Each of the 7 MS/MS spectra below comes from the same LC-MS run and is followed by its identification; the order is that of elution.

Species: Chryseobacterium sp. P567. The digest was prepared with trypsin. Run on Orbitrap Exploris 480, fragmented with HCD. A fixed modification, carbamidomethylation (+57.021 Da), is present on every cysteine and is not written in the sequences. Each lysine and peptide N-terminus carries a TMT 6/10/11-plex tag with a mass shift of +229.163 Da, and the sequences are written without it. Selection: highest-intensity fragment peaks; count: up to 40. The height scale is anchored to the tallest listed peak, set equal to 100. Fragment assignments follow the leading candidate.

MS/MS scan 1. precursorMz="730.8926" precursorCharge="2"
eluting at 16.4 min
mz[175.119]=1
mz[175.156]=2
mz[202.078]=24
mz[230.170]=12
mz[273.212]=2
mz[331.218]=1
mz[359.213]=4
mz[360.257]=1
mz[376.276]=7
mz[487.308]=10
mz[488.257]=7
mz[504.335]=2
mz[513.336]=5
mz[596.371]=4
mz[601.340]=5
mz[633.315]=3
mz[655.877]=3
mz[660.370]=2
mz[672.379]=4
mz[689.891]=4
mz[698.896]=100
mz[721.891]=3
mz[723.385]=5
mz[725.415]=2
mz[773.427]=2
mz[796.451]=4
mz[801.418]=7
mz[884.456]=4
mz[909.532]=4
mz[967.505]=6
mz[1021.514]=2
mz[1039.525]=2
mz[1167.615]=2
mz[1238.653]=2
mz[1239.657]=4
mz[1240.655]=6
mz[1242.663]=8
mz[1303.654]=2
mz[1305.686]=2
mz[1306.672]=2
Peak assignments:
| m/z | ion |
|---|---|
| 376.276 | y1+ +K |
| 513.336 | y2+ +H |
| 660.370 | y3+ +M(ox) |
| 359.213 | b1+ +E |
| 488.257 | b2+ +E |
| 601.340 | b3+ +L |
| 672.379 | b4+ +A |
| 801.418 | b5+ +E |
| 596.371 | y3-CH4SO+ |
| 725.415 | y4-CH4SO+ |
| 796.451 | y5-CH4SO+ |
| 909.532 | y6-CH4SO+ |
| 884.456 | b6-CH4SO+ |
| 1021.514 | b7-CH4SO+ |
| 331.218 | a1+ |
| 773.427 | a5+ |
| 698.896 | parent-CH4SO++ |
| 721.891 | parent-H2O++ |
| 230.170 | cleaved tag |
Ranked matches:
  EELAEM(ox)HK (confidence 0.99)
Source protein: Arsenate reductase (AOB46_05415, A0A0N0IXK7) | Order not shown by the fragments: none

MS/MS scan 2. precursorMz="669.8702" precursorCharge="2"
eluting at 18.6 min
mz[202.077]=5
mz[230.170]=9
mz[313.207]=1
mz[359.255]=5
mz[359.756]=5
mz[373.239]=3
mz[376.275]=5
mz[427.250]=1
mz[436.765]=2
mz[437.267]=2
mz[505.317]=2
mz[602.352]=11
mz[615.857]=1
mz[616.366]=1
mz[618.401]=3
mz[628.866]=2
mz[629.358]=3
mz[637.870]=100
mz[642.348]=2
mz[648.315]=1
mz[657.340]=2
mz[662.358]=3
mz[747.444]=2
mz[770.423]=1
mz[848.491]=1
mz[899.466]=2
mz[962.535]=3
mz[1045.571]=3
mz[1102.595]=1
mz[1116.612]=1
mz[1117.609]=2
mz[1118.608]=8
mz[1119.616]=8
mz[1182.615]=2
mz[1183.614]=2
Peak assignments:
| m/z | ion |
|---|---|
| 376.275 | y1+ +K |
| 505.317 | y2+ +E |
| 618.401 | y3+ +L |
| 747.444 | y4+ +E |
| 848.491 | y5+ +T |
| 962.535 | y6+ +N |
| 427.250 | b2-CH4SO+ |
| 657.340 | b4-CH4SO+ |
| 770.423 | b5-CH4SO+ |
| 899.466 | b6-CH4SO+ |
| 637.870 | parent-CH4SO++ |
| 230.170 | cleaved tag |
Ranked matches:
  M(ox)NTELEK (confidence 0.90)
Order not shown by the fragments: none

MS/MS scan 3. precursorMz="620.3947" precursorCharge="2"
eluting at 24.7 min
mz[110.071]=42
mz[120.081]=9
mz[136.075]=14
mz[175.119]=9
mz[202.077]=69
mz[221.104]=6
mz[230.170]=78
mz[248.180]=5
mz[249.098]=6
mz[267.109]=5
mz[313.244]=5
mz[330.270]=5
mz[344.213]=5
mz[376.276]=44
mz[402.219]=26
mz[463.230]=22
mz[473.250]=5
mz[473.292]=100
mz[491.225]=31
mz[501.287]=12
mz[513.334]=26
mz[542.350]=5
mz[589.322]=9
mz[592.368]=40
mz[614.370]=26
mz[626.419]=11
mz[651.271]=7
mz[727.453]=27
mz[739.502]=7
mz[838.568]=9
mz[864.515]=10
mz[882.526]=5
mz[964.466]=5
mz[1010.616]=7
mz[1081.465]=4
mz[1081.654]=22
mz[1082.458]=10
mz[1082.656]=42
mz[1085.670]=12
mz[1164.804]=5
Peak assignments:
| m/z | ion |
|---|---|
| 376.276 | y1+ +K |
| 513.334 | y2+ +H |
| 626.419 | y3+ +L |
| 739.502 | y4+ +L |
| 838.568 | y5+ +V |
| 402.219 | b2+ +GD |
| 501.287 | b3+ +V |
| 614.370 | b4+ +L |
| 727.453 | b5+ +L |
| 864.515 | b6+ +H |
| 473.292 | a3+ |
| 110.071 | imm H |
| 230.170 | cleaved tag |
Ranked matches:
  GDVLLHK (confidence 0.95)
Source protein: DNA primase (dnaG, A0A411DQK6) | Order not shown by the fragments: G1-D2

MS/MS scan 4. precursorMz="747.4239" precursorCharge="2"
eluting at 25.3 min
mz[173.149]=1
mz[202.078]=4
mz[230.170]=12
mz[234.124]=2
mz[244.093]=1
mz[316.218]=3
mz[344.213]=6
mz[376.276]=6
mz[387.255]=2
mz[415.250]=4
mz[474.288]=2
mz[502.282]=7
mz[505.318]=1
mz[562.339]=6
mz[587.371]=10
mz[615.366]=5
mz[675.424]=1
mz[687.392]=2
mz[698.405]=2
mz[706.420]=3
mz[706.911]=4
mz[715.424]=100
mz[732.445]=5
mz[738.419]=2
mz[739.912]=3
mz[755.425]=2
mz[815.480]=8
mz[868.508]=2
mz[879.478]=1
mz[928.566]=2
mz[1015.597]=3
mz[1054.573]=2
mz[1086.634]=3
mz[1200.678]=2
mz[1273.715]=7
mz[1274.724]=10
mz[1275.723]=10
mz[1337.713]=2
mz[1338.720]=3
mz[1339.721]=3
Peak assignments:
| m/z | ion |
|---|---|
| 376.276 | y1+ +K |
| 505.318 | y2+ +E |
| 562.339 | y3+ +G |
| 675.424 | y4+ +L |
| 732.445 | y5+ +G |
| 879.478 | y6+ +M(ox) |
| 344.213 | b1+ +N |
| 415.250 | b2+ +A |
| 502.282 | b3+ +S |
| 615.366 | b4+ +I |
| 715.424 | y5-NH3+ |
| 815.480 | y6-CH4SO+ |
| 928.566 | y7-CH4SO+ |
| 1015.597 | y8-CH4SO+ |
| 1086.634 | y9-CH4SO+ |
| 698.405 | b5-CH4SO+ |
| 755.425 | b6-CH4SO+ |
| 868.508 | b7-CH4SO+ |
| 1054.573 | b9-CH4SO+ |
| 316.218 | a1+ |
| 387.255 | a2+ |
| 474.288 | a3+ |
| 587.371 | a4+ |
| 738.419 | parent-H2O++ |
| 230.170 | cleaved tag |
Ranked matches:
  NASIM(ox)GLGEK (confidence 0.99)
Order not shown by the fragments: none

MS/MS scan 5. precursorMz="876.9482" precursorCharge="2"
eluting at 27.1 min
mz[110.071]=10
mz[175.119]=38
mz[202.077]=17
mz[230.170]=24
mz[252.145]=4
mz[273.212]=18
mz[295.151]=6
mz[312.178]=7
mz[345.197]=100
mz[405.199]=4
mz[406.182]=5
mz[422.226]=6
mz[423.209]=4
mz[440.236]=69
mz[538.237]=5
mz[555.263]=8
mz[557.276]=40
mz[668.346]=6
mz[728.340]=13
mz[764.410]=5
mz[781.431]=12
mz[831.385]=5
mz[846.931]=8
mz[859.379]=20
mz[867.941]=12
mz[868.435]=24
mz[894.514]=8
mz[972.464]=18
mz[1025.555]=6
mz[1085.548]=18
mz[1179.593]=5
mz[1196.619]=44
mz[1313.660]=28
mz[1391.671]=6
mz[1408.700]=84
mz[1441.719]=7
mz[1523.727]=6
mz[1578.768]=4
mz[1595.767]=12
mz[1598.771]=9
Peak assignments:
| m/z | ion |
|---|---|
| 175.119 | y1+ +R |
| 312.178 | y2+ +H |
| 440.236 | y3+ +Q |
| 555.263 | y4+ +D |
| 668.346 | y5+ +I |
| 781.431 | y6+ +L |
| 894.514 | y7+ +I |
| 1025.555 | y8+ +M |
| 1196.619 | y10+ +GN |
| 1408.700 | y12+ +PD |
| 345.197 | b1+ +D |
| 557.276 | b3+ +PD |
| 728.340 | b5+ +GN |
| 859.379 | b6+ +M |
| 972.464 | b7+ +I |
| 1085.548 | b8+ +L |
| 1313.660 | b10+ +ID |
| 1441.719 | b11+ +Q |
| 1578.768 | b12+ +H |
| 295.151 | y2-NH3+ |
| 422.226 | y3-H2O+ |
| 423.209 | y3-NH3+ |
| 538.237 | y4-NH3+ |
| 764.410 | y6-NH3+ |
| 1179.593 | y10-NH3+ |
| 1391.671 | y12-NH3+ |
| 831.385 | a6+ |
| 867.941 | parent-H2O++ |
| 868.435 | parent-NH3++ |
| 110.071 | imm H |
| 230.170 | cleaved tag |
Ranked matches:
  DPDGNMILIDQHR (confidence 0.99)
Order not shown by the fragments: P2-D3, G4-N5

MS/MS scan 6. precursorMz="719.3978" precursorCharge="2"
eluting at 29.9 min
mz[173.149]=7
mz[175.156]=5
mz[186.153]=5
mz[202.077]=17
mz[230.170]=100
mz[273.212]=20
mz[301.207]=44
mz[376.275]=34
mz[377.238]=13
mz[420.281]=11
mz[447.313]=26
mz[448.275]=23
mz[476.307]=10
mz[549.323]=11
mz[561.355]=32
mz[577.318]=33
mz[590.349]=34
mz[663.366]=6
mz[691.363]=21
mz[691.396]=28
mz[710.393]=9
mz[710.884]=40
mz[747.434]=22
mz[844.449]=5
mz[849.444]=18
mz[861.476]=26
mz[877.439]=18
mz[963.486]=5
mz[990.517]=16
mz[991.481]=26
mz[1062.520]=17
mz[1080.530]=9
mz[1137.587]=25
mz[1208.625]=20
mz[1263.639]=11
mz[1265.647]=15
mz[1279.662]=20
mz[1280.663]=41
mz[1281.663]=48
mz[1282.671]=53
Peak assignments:
| m/z | ion |
|---|---|
| 376.275 | y1+ +K |
| 447.313 | y2+ +A |
| 561.355 | y3+ +N |
| 747.434 | y4+ +W |
| 861.476 | y5+ +N |
| 990.517 | y6+ +E |
| 1137.587 | y7+ +F |
| 301.207 | b1+ +A |
| 448.275 | b2+ +F |
| 577.318 | b3+ +E |
| 691.363 | b4+ +N |
| 877.439 | b5+ +W |
| 991.481 | b6+ +N |
| 1062.520 | b7+ +A |
| 844.449 | y5-NH3+ |
| 273.212 | a1+ |
| 420.281 | a2+ |
| 549.323 | a3+ |
| 663.366 | a4+ |
| 849.444 | a5+ |
| 963.486 | a6+ |
| 710.393 | parent-H2O++ |
| 710.884 | parent-NH3++ |
| 230.170 | cleaved tag |
Ranked matches:
  AFENWNAK (confidence 0.99)
Order not shown by the fragments: none

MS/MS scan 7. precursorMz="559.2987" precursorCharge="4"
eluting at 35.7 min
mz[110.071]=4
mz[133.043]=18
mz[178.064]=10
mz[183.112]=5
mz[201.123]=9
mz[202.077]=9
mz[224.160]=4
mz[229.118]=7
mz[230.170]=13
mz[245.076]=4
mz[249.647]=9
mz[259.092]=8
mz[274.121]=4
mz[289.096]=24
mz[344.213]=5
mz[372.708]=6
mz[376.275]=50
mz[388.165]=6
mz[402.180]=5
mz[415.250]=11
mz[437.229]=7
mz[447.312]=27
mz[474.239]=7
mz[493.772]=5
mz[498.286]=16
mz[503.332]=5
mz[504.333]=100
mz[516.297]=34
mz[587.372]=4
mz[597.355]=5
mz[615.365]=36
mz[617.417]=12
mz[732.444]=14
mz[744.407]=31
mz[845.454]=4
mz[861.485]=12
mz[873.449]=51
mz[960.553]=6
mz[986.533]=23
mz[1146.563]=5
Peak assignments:
| m/z | ion |
|---|---|
| 376.275 | y1+ +K |
| 447.312 | y2+ +A |
| 224.160 | y2++ |
| 504.333 | y3+ +G |
| 617.417 | y4+ +I |
| 732.444 | y5+ +D |
| 861.485 | y6+ +E |
| 960.553 | y7+ +V |
| 344.213 | b1+ +N |
| 415.250 | b2+ +A |
| 516.297 | b3+ +T |
| 615.365 | b4+ +V |
| 744.407 | b5+ +E |
| 873.449 | b6+ +E |
| 986.533 | b7+ +L |
| 1146.563 | b8+ +C |
| 498.286 | b3-H2O+ |
| 597.355 | b4-H2O+ |
| 587.372 | a4+ |
| 845.454 | a6+ |
| 183.112 | int. TV-H2O |
| 201.123 | int. TV |
| 229.118 | int. VE |
| 245.076 | int. ED |
| 259.092 | int. EE |
| 274.121 | int. LC |
| 289.096 | int. CQ |
| 388.165 | int. CQV |
| 402.180 | int. LCQ |
| 133.043 | imm C(cam) |
| 230.170 | cleaved tag |
Ranked matches:
  NATVEELCQVEDIGAK (confidence 0.99)
Source protein: DNA ligase (ligA, A0AAD1DXY7) | Order not shown by the fragments: none